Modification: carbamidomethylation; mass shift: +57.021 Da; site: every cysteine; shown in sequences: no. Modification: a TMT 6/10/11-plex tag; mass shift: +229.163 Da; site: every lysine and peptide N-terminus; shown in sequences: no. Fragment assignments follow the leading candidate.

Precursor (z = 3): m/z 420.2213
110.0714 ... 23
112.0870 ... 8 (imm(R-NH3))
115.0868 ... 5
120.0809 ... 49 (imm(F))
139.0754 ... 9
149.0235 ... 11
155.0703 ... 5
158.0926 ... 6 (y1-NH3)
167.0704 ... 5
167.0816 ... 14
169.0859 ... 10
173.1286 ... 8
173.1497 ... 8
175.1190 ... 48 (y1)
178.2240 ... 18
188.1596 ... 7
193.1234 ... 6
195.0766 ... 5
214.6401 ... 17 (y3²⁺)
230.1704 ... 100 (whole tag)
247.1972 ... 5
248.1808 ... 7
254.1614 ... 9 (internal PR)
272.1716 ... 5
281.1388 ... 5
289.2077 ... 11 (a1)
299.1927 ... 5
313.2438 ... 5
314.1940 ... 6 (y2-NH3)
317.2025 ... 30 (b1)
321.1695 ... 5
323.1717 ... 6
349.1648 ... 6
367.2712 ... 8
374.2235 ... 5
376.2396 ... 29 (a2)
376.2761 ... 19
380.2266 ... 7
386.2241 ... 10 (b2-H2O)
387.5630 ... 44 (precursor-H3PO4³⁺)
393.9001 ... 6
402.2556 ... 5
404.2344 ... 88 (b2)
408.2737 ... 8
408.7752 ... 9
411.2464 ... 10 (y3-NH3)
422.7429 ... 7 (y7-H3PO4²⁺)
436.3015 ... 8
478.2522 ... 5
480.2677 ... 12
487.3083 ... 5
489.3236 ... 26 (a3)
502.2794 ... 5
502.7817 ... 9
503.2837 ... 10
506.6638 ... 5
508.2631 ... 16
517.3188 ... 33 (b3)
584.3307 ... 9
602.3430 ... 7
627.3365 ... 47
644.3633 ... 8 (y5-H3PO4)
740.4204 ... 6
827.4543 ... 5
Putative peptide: SSLFS[+79.9663]PRR (prob. 99%)
Modified residues: phosphorylation on S5 | Calculated monoisotopic mass: 1257.6434 Da | Mass error: -1.0 ppm | Share of listed intensity explained: 57% | Backbone bonds with an ion: 5 of 7 | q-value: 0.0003 | Protein: [F-actin]-monooxygenase MICAL3 (Mical3, Q8CJ19) | Protein positions: 1691-1698 | Protein's organism: Mus musculus | Precursor neutral mass: 1257.642 Da | Residues whose order the peaks leave open: F4-S5, P6-R7

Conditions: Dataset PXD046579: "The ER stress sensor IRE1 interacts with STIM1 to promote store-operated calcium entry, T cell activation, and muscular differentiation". The sample derives from Mus musculus. Sample conditions: strain: mouse embryonic fibroblasts; material: cells; medium: 25 mM glucose medium; extract: Fe-NTA phosphopeptide enrichment; mixed genotypes: IRE1 knockout and IRE1 knockout with IRE1-HA re-expression. Protease: trypsin. For these measurements the instrument was Orbitrap Fusion Lumos and fragmentation was done by HCD.